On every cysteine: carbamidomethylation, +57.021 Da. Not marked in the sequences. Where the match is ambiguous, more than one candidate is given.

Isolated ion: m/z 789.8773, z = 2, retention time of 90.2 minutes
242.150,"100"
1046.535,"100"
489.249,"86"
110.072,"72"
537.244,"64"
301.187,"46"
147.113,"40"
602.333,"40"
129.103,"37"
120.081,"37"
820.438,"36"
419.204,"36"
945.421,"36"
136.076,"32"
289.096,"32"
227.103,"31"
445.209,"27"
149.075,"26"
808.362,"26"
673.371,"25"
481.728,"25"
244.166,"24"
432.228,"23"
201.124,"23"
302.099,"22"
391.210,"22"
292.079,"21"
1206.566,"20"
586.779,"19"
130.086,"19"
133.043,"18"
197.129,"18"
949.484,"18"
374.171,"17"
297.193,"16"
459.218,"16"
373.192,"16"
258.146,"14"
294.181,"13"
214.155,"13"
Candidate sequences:
#1 AGIMCPEFAIGMGPK, 99%
PTMs: only the fixed ones; Chemical formula: C69H111N17O19S3; Calculated mass: 1577.7404 Da; Backbone bonds with an ion: 12 of 14; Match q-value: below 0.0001; Protein match: Putative zinc metalloprotease SAV1262 (SAV1262, P63332); Residues: 32-46; Species: Staphylococcus aureus; Residues whose order the peaks leave open: A1-I3
Peak labels: {"y1+": 147.113, "y2+": 244.166, "y3+": 301.187, "y4+": 432.228, "y5+": 489.249, "y6+": 602.333, "y7+": 673.371, "y8+": 820.438, "y9+": 949.484, "y10+": 1046.535, "y11+": 1206.566, "b3+": 242.150, "b4+": 373.192, "y1-H2O+": 129.103, "y1-NH3+": 130.086, "a3+": 214.155, "internal PE": 227.103, "internal MC": 292.079, "internal PEF": 374.171, "internal PEFA": 445.209, "imm F": 120.081, "imm C(cam)": 133.043}

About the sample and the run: The origin of the sample is Staphylococcus aureus. Sample details: strain: SA191REV (sequence type 239); material: cells; medium: LB. The peptides result from digestion with trypsin. Analysis was carried out on Q Exactive HF.